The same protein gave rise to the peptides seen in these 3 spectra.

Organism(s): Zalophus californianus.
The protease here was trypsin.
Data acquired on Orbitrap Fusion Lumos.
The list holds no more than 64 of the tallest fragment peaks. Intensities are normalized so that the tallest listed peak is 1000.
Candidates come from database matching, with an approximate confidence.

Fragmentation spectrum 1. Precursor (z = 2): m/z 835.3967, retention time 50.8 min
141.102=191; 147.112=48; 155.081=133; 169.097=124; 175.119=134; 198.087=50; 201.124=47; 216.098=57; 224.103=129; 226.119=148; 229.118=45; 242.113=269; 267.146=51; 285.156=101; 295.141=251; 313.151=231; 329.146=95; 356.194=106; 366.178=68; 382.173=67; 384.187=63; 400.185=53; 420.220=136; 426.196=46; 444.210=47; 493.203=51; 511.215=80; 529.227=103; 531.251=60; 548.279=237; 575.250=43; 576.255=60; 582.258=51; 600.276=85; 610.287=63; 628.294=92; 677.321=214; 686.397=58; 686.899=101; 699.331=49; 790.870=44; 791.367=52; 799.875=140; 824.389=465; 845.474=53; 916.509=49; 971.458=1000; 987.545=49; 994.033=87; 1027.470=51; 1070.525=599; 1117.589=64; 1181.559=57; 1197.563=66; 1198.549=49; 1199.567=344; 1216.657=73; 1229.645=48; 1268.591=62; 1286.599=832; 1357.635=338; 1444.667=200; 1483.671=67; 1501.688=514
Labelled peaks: 141.102 a2; 155.081 int PG; 169.097 b2; 175.119 y1; 198.087 int GSA-H2O; 201.124 int EV-CO; 216.098 int GSA; 224.103 int PGS-H2O; 226.119 b3; 229.118 int EV; 242.113 int PGS; 285.156 a4; 295.141 b4-H2O; 313.151 b4; 356.194 a5; 366.178 b5-H2O; 384.187 b5; 400.185 int PGSAS; 420.220 y4; 529.227 int PGSASE; 531.251 y5-NH3; 548.279 y5; 677.321 y6; 699.331 b8; 790.870 y15-H2O^2; 791.367 y15-NH3^2; 799.875 y15^2; 824.389 y7; 971.458 y8; 1070.525 y9; 1181.559 y10-H2O; 1199.567 y10; 1268.591 y11-H2O; 1286.599 y11; 1357.635 y12; 1444.667 y13; 1483.671 y14-H2O; 1501.688 y14
Top candidate: APGSASEVFFEQGSTR (confidence 99%)
Looks chimeric with: AEQINQAAGEASAVLAK (2+, m/z 835.95): 147.112 y1; 329.146 b3; 845.474 y9; 916.509 y10; 987.545 y11; 1229.645 y13

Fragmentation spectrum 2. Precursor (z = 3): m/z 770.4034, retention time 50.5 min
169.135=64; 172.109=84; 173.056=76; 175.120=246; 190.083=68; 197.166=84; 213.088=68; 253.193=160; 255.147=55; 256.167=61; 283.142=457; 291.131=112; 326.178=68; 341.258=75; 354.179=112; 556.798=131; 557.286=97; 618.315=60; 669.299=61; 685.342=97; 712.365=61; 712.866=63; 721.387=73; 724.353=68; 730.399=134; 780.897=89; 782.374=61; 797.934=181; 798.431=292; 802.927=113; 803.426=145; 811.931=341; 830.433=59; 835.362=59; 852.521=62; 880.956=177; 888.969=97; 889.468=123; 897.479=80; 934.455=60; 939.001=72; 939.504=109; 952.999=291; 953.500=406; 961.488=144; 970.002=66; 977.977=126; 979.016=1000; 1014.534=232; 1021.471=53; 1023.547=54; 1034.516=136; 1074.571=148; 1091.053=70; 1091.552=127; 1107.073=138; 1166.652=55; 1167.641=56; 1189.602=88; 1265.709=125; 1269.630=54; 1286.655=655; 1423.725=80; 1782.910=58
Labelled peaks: 169.135 b3-H2O^2; 175.120 y1; 557.286 y5; 618.315 b11^2; 685.342 y6; 712.365 y12^2; 712.866 y12^2 isotope; 798.431 y7; 934.455 y16^2; 953.500 b17-H2O^2; 961.488 y8; 977.977 y17^2; 1023.547 b9; 1034.516 y18^2; 1074.571 y9; 1091.053 y19^2; 1091.552 y19^2 isotope; 1189.602 y10; 1269.630 y11-NH3; 1286.655 y11; 1423.725 y12
Top candidate: KLISVDTEHPDIYLQNGPNR (confidence 99%)

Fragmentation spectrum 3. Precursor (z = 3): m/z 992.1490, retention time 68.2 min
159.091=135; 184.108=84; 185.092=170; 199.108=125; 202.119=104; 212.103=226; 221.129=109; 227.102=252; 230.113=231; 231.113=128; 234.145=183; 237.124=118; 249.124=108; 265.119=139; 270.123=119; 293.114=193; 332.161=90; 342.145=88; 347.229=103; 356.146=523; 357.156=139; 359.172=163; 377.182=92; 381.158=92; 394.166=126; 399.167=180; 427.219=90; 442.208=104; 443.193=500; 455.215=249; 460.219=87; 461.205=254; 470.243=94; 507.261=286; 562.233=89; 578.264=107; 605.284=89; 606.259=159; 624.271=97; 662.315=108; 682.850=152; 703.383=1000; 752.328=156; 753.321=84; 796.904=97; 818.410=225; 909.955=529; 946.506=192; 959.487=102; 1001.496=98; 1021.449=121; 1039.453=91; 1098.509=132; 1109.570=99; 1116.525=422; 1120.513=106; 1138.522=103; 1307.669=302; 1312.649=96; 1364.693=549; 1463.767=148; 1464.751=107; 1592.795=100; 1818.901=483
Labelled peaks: 159.091 imm W; 199.108 int PT; 202.119 a2; 212.103 b2-H2O; 221.129 int TF-CO; 227.102 int PE; 230.113 b2; 231.113 int TF-H2O; 234.145 y2; 237.124 int TY-CO; 249.124 int TF; 265.119 int TY; 293.114 int YE; 347.229 y3; 356.146 int PEE; 359.172 b3-H2O; 377.182 b3; 427.219 int TVPE; 455.215 int VPEE; 460.219 b4-H2O; 461.205 b4-NH3; 470.243 int PVC[+57.0215]L; 507.261 y4; 624.271 b5-NH3; 682.850 y12^2; 703.383 y6; 752.328 b6-H2O; 796.904 y14^2; 818.410 y7; 909.955 y16^2; 946.506 y8; 959.487 y17^2; 1001.496 y18-NH3^2; 1039.453 b8-H2O; 1109.570 y9; 1138.522 b9-H2O; 1307.669 y11; 1364.693 y12; 1463.767 y13; 1592.795 y14; 1818.901 y16
Top candidate: QTFTYEWTVPEEVGPTYKDPVC[+57.0215]LSK (confidence 99%)

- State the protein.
  Ceruloplasmin (LOC113918504, A0A6J2CL08).

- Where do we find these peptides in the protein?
  KLISVDTEHPDIYLQNGPNR (42-61), APGSASEVFFEQGSTR (399-414), QTFTYEWTVPEEVGPTYKDPVCLSK (513-537).

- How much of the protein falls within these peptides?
  Of the 1094 residues in the protein, the peptides cover 61, or 6%.